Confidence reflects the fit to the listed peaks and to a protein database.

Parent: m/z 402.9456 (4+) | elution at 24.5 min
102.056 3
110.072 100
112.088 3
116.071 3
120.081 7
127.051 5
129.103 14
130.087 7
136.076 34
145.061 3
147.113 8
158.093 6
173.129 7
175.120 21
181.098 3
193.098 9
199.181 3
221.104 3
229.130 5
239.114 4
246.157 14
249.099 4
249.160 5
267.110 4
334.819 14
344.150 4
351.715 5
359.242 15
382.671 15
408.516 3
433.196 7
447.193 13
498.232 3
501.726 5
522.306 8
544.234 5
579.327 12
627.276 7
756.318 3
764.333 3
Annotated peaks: y(1) +R at 175.120, y(2) +A at 246.157, y(3) +I at 359.242, y(4) +Y at 522.306, y(5) +G at 579.327, b(2) +HE at 267.110, b(6) at 764.333, b(6)^2 at 382.671, b(7)^2 +E at 447.193, b(8)^3 +H at 344.150, b(9)^2 +G at 544.234, y(1)-NH3 at 158.093, y(2)-NH3 at 229.130, b(2)-H2O at 249.099, a(2) at 239.114, internal-ERPD at 498.232, imm E at 102.056, imm H at 110.072, imm R-NH3 at 112.088, imm Y at 136.076
Top hit: HEERPDEHGYIAR [confident]
Formula: C68H101N23O23 | Calculated mass: 1607.7441 Da | Error: +5.7 ppm | Intensity explained: 70% | Cleavages seen: 8 of 12 | Protein's organism: Equus caballus | Neutral mass: 1607.753 Da

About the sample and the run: The sample derives from Equus caballus. Proteolytic enzyme: trypsin. For these measurements the instrument was Q Exactive.